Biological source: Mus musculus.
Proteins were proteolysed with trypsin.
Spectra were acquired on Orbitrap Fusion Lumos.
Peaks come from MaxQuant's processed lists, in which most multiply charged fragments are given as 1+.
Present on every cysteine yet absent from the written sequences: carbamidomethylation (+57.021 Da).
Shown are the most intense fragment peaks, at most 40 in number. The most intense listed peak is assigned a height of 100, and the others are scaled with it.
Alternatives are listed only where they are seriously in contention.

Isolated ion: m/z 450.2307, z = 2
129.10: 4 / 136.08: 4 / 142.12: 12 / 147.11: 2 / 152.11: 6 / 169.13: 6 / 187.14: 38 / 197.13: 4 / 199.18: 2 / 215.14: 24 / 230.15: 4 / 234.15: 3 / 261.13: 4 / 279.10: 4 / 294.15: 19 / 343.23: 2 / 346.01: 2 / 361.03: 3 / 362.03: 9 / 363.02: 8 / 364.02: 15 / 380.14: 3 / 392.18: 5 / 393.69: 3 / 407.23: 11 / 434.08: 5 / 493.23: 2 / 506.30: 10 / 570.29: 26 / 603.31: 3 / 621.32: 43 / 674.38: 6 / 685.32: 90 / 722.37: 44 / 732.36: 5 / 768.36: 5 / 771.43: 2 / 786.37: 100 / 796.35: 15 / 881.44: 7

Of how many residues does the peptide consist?
Peptide length = 7 residues.

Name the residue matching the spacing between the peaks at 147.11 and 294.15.
The gap is 147.04, which matches methionine (M) with oxidation, residue mass 147.04.

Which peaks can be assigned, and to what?
- y6, 786.37
- y5, 685.32
- y6-64, 722.37
- y5-64, 621.32
- a2, 187.14
- y4, 570.29
- b2, 215.14
- y2, 294.15
- y3, 407.23
- y4-64, 506.30
- y6-18, 768.36
- int. DYL, 392.18
- immonium Y, 136.08
- y2-64, 230.15
- b2-18, 197.13
- y1-18, 129.10
- int. DY, 279.10
- int. LM[Oxidation], 261.13
- y6^2, 393.69
- int. TDY, 380.14
- y1, 147.11
- y3-64, 343.23
- b4, 493.23

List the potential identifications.
1) LTDYLM[Oxidation]K (confidence 0.99)

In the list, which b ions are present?
b2 and b4.

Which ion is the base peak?
You are looking at y6 at m/z 786.37, which corresponds to the last 6 residues (TDYLMK), charge 1+.